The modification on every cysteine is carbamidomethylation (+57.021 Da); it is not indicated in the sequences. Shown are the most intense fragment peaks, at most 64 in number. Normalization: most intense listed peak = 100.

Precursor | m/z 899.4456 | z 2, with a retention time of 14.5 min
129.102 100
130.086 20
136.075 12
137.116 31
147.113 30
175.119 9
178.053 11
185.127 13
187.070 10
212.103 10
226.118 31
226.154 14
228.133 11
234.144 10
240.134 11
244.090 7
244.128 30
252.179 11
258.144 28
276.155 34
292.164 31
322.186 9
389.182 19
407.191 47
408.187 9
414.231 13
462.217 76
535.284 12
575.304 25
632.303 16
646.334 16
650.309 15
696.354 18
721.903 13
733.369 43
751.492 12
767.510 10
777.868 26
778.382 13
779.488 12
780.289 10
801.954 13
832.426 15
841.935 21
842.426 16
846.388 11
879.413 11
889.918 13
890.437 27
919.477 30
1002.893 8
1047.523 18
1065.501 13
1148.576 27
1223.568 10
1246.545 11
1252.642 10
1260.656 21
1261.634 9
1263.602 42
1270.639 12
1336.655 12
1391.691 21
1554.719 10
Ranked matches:
  DKYKDTQSVSAIGEEK (99%)
PTMs: none
Elemental formula: C76H124N20O30
Theoretical neutral mass: 1796.8792 Da
Mass error: -1.4 ppm
Matched intensity: 71%
Cleavages seen: 14 of 15
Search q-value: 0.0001
From protein: RNA-binding protein 28 (RBM28, Q9NW13)
Residues: 193-208
Observed mass: 1796.877 Da
Order taken from the database: G13-E14
Annotation:
129.102: y1-18
130.086: y1-17
136.075: Y immonium
147.113: y1
185.127: internal AI
187.070: internal GE
226.118: b2-18
244.128: b2
258.144: y2-18
276.155: y2
292.164: internal KY
389.182: b3-18
407.191: b3
462.217: y4
535.284: b4
575.304: y5
632.303: y12^2+
646.334: y6
650.309: b5
696.354: y13^2+
733.369: y7
777.868: y14^2+
832.426: y8
841.935: y15^2+
879.413: b7
890.437: prec-18^2+
919.477: y9
1047.523: y10
1065.501: b9
1148.576: y11
1223.568: b11
1263.602: y12
1336.655: b12
1391.691: y13

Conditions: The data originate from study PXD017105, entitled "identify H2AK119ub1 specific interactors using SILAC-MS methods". The sample is from Homo sapiens. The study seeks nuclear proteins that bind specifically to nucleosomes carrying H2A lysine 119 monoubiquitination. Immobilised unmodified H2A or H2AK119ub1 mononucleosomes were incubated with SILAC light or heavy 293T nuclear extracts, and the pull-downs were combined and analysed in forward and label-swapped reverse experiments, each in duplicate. Conditions of this sample: strain: HEK293T; material: nuclear extract pull-down; extract: mononucleosome pull-down, in-gel digest; bait: H2AK119ub1 mononucleosome and unmodified H2A mononucleosome mixed. Digestion enzyme: trypsin. Data were collected with HCD fragmentation on Q Exactive.